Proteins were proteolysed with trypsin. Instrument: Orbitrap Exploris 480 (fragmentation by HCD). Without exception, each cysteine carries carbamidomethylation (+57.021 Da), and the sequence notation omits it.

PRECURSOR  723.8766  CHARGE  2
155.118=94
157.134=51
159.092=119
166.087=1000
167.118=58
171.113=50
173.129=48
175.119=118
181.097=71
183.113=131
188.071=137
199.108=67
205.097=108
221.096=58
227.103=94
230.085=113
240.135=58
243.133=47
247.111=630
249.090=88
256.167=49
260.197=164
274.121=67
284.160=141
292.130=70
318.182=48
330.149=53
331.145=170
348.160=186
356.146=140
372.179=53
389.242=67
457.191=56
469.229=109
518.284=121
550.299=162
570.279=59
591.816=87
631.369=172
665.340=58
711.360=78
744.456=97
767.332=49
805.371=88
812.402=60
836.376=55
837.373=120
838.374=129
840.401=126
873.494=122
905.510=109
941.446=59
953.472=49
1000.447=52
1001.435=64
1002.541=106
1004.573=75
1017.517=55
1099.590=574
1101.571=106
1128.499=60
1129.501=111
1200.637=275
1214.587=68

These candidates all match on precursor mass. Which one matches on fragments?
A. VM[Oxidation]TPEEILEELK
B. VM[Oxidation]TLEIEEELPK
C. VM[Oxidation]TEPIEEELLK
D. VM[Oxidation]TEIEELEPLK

A, sequence VM[Oxidation]TPEEILEELK. Matches (b and y ions) = 12 for A, 5 for B, 8 for C and 6 for D.

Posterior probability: 0.99
Annotated peaks:
| m/z | ion |
|---|---|
| 247.11 | b2 |
| 1099.59 | y9 |
| 1200.64 | y10 |
| 348.16 | b3 |
| 631.37 | y5 |
| 260.20 | y2 |
| 550.30 | y9++ |
| 284.16 | b3-CH4SO |
| 356.15 | internal PEE |
| 183.11 | b2-CH4SO |
| 873.49 | y7 |
| 518.28 | y4 |
| 469.23 | internal PEEI |
| 1002.54 | y8 |
| 744.46 | y6 |
| 591.82 | y10-H2O++ |
| 711.36 | internal PEEILE |
| 389.24 | y3 |
| 665.34 | y11-H2O++ |
| 457.19 | internal TPEE |
| 330.15 | b3-H2O |
| 372.18 | internal EEI |